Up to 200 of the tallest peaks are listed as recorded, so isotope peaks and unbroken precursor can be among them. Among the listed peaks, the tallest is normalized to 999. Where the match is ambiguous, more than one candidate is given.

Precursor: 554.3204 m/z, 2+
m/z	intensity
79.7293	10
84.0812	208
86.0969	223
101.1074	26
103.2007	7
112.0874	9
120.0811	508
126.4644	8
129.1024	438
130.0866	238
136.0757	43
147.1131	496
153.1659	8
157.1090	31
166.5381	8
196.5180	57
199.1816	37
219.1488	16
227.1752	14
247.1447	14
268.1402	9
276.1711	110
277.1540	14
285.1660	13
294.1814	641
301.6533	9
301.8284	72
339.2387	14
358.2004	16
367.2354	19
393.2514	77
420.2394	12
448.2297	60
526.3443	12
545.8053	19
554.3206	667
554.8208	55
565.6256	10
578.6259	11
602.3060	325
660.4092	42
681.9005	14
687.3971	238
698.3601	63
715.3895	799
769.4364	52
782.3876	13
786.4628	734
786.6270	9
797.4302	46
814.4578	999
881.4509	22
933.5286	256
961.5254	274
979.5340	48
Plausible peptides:
#1 RQYPGLVFK (0.99)
Modifications: none
Elemental formula: C53H82N14O12
Theoretical neutral mass: 1106.6237 Da
Mass error: +2.3 ppm
Share of listed intensity explained: 94%
Bond coverage: 6 of 8
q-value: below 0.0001
Species: Sordaria macrospora
What each peak is:
147.1131 y1
294.1814 y2
393.2514 y3
660.4092 y6
285.1660 b2
448.2297 b3
602.3060 b5
301.6533 b5++
715.3895 b6
358.2004 b6++
814.4578 b7
961.5254 b8
129.1024 y1-H2O
130.0866 y1-NH3
276.1711 y2-H2O
277.1540 y2-NH3
268.1402 b2-NH3
698.3601 b6-NH3
797.4302 b7-NH3
420.2394 a3
687.3971 a6
786.4628 a7
933.5286 a8
545.8053 precursor-NH3++
554.3206 precursor++
219.1488 VF-CO internal
247.1447 VF internal
367.2354 PGLV internal
84.0812 imm K-NH3
86.0969 imm L/I
101.1074 imm K
112.0874 imm R-NH3
120.0811 imm F
136.0757 imm Y
554.8208 precursor++ 13C

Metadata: The specimen is from Sordaria macrospora. Experimental condition: strain: R19027 (wild type); genotype: wild type; genome: PRJNA391581; material: mycelium; time: 7 days; medium: BMM liquid medium; method: trypsin digestion, pH 8. The sample was digested using trypsin.